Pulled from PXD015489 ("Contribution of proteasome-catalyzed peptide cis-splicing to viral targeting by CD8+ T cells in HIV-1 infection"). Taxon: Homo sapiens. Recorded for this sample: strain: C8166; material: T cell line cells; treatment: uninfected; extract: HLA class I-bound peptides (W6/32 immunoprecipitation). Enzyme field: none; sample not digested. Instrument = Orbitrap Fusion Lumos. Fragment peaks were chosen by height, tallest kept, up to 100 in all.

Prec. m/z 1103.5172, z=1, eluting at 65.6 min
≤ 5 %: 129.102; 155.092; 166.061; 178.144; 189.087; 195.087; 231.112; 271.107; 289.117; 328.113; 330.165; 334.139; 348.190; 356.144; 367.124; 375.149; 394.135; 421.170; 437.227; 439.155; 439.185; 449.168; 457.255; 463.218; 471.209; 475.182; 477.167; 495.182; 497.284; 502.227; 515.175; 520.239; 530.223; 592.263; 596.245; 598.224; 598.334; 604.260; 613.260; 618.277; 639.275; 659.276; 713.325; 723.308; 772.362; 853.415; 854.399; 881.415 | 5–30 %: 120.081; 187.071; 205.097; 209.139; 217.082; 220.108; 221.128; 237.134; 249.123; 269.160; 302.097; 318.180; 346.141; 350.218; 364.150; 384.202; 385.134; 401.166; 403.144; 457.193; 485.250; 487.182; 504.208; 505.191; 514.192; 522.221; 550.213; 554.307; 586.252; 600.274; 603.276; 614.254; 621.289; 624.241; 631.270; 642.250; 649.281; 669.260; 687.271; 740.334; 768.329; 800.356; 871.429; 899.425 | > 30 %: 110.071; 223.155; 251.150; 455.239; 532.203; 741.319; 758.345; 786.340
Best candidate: GEDTFVHIW, almost certain
Molecular formula: C52H70N12O15; Precursor error: +1.4 ppm; Cleavages seen: 7 of 8; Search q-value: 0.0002; Protein: WD repeat-containing protein 54 (WDR54, Q9H977); Precursor neutral mass: 1102.510 Da; Order taken from the database: G1-E2
Peak annotations:
205.097  y1
318.180  y2
455.239  y3
554.307  y4
187.071  b2
302.097  b3
403.144  b4
550.213  b5
649.281  b6
786.340  b7
899.425  b8
437.227  y3-H2O
385.134  b4-H2O
532.203  b5-H2O
631.270  b6-H2O
768.329  b7-H2O
881.415  b8-H2O
375.149  a4
522.221  a5
621.289  a6
758.345  a7
871.429  a8
346.141  internal DTF-H2O
348.190  internal TFV
350.218  internal VHI
364.150  internal DTF
384.202  internal FVH
463.218  internal DTFV
485.250  internal TFVH
497.284  internal FVHI
110.071  immonium H
120.081  immonium F